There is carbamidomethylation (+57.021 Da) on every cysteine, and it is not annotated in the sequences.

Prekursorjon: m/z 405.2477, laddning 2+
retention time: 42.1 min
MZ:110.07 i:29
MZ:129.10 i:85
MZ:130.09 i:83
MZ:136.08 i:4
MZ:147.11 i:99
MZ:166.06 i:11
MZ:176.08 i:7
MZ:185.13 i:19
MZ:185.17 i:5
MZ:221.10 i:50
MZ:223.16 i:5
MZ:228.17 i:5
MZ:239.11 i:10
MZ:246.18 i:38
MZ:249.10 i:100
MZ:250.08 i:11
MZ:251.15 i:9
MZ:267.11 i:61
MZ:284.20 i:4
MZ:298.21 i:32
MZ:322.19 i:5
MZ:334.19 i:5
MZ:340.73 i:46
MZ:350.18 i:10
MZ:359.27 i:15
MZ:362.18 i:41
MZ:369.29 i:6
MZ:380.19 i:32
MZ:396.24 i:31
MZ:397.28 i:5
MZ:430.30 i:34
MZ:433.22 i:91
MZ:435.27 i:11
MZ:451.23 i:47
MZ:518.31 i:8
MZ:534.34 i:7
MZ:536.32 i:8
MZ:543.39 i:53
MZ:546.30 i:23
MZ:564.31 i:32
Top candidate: EHLALVK
Chance of being right: 0.50
Next best: EHIALVK (confidence 0.50)
Measured neutral mass: 808.481 Da
Identified fragments (best match):
MZ:110.07 i:29 id:imm. H
MZ:129.10 i:85 id:y1-H2O+
MZ:130.09 i:83 id:y1-NH3+
MZ:136.08 i:4 id:n/a
MZ:147.11 i:99 id:y1+
MZ:166.06 i:11 id:n/a
MZ:176.08 i:7 id:n/a
MZ:185.13 i:19 id:LA internal
MZ:185.17 i:5 id:n/a
MZ:221.10 i:50 id:n/a
MZ:223.16 i:5 id:HL-CO internal
MZ:228.17 i:5 id:y2-H2O+
MZ:239.11 i:10 id:a2+
MZ:246.18 i:38 id:y2+
MZ:249.10 i:100 id:b2-H2O+
MZ:250.08 i:11 id:n/a
MZ:251.15 i:9 id:HL internal
MZ:267.11 i:61 id:b2+
MZ:284.20 i:4 id:ALV internal
MZ:298.21 i:32 id:LAL internal
MZ:322.19 i:5 id:HLA internal
MZ:334.19 i:5 id:n/a
MZ:340.73 i:46 id:y6++
MZ:350.18 i:10 id:n/a
MZ:359.27 i:15 id:y3+
MZ:362.18 i:41 id:b3-H2O+
MZ:369.29 i:6 id:n/a
MZ:380.19 i:32 id:b3+
MZ:396.24 i:31 id:p-H2O++
MZ:397.28 i:5 id:LALV internal
MZ:430.30 i:34 id:y4+
MZ:433.22 i:91 id:b4-H2O+
MZ:435.27 i:11 id:HLAL internal
MZ:451.23 i:47 id:b4+
MZ:518.31 i:8 id:n/a
MZ:534.34 i:7 id:n/a
MZ:536.32 i:8 id:a5+
MZ:543.39 i:53 id:y5+
MZ:546.30 i:23 id:b5-H2O+
MZ:564.31 i:32 id:b5+

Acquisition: The material is from Dehalobacter restrictus. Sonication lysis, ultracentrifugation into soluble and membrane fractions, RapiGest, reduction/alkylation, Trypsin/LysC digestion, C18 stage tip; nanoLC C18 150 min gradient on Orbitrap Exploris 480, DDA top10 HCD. The peptides result from digestion with trypsin. Instrument: Orbitrap Exploris 480 (fragmentation by HCD).